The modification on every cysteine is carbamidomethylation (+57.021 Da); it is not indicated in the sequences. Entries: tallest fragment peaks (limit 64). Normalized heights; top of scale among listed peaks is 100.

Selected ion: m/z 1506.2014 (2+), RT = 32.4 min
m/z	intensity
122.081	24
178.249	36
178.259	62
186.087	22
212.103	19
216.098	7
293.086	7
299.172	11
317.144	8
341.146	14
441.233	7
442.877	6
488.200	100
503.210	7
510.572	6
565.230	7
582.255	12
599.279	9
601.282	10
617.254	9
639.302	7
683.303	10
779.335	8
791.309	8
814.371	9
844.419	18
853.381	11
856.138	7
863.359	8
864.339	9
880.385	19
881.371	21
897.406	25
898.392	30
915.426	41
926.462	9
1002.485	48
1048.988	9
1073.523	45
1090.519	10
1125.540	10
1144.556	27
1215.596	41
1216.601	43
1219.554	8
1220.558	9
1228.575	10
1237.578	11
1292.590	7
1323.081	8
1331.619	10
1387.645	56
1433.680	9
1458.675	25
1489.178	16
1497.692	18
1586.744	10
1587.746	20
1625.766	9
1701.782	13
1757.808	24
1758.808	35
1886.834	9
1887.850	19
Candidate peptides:
- GQLNGETNTPIEGNQAGDAAASARSLPNEE (confidence 99%)
PTMs: none
Molecular formula: C121H195N39O51
Precursor error: +0.6 ppm
Explained intensity: 66%
Source protein: Protein SON (SON, P18583)
Position in protein: 31-60
Organism: Homo sapiens
Interpreted peaks:
122.081	24	none
178.249	36	none
178.259	62	none
186.087	22	b2
212.103	19	int PN
216.098	7	int TN
293.086	7	none
299.172	11	b3
317.144	8	int TNT
341.146	14	int PNE
441.233	7	int TPIE
442.877	6	none
488.200	100	y4
503.210	7	none
510.572	6	none
565.230	7	none
582.255	12	b6-NH3
599.279	9	b6
601.282	10	y5
617.254	9	none
639.302	7	none
683.303	10	b7-NH3
779.335	8	none
791.309	8	none
814.371	9	b8
844.419	18	y7
853.381	11	none
856.138	7	none
863.359	8	none
864.339	9	none
880.385	19	none
881.371	21	none
897.406	25	b9-H2O
898.392	30	b9-NH3
915.426	41	b9
926.462	9	none
1002.485	48	y9
1048.988	9	y21++
1073.523	45	y10
1090.519	10	y22-H2O++
1125.540	10	none
1144.556	27	y11
1215.596	41	y12
1216.601	43	y12 13C
1219.554	8	none
1220.558	9	none
1228.575	10	none
1237.578	11	b12-NH3
1292.590	7	none
1323.081	8	none
1331.619	10	none
1387.645	56	y14
1433.680	9	none
1458.675	25	y15
1489.178	16	none
1497.692	18	precursor-NH3++
1586.744	10	y16
1587.746	20	none
1625.766	9	none
1701.782	13	none
1757.808	24	y18
1758.808	35	y18 13C
1886.834	9	y19
1887.850	19	y19 13C

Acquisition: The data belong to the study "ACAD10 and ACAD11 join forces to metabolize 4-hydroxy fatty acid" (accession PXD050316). The biological material was derived from Homo sapiens. HA/SBP-tagged ACAD10 affinity-purified from HepG2 lysate with anti-HA or streptavidin beads; S-Trap digestion with trypsin/LysC; nano-LC reversed-phase C18 gradient; Orbitrap Fusion Lumos DDA with HCD, Orbitrap MS1/MS2; Proteome Discoverer Sequest search. The measurements used Orbitrap Fusion Lumos as the mass spectrometer and HCD for fragmentation.